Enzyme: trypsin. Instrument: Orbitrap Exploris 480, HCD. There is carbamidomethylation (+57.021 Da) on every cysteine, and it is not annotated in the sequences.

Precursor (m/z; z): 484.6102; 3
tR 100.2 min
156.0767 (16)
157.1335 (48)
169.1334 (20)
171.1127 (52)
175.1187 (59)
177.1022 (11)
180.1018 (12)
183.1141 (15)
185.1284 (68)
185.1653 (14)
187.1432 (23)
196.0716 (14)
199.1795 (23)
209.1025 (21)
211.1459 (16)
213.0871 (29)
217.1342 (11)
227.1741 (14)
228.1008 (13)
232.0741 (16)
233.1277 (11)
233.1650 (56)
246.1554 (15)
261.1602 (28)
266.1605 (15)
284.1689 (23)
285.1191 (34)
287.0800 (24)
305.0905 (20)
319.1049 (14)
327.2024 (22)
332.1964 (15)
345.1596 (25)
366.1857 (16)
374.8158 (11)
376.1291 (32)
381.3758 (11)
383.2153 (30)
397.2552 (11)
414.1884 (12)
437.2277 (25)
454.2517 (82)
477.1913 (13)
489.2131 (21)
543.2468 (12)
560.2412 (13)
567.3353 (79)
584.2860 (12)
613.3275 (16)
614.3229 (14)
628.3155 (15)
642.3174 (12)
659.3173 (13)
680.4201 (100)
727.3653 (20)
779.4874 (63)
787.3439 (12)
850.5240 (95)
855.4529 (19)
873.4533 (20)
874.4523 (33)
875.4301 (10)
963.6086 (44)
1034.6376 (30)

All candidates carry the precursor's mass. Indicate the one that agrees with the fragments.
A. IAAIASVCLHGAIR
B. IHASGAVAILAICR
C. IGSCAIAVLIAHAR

C, IGSCAIAVLIAHAR. The matched b and y ions number 2 for A, 1 for B and 13 for C.

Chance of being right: 99%
Peak assignments: 680.4201 = y6; 850.5240 = y8; 454.2517 = y4; 567.3353 = y5; 185.1284 = internal AI; 779.4874 = y7; 175.1187 = y1; 171.1127 = b2; 157.1335 = internal AI-CO; 963.6086 = y9; 376.1291 = internal GSCA; 1034.6376 = y10; 383.2153 = y3; 437.2277 = y4-NH3; 345.1596 = internal CAI; 287.0800 = internal GSC-H2O; 284.1689 = y5^2; 199.1795 = internal LI-CO; 209.1025 = internal AH; 489.2131 = b5; 305.0905 = internal GSC; 232.0741 = internal CA; 366.1857 = y3-NH3; 332.1964 = y6-NH3^2; 246.1554 = y2; 227.1741 = internal LI; 319.1049 = internal SCA; 584.2860 = b6-H2O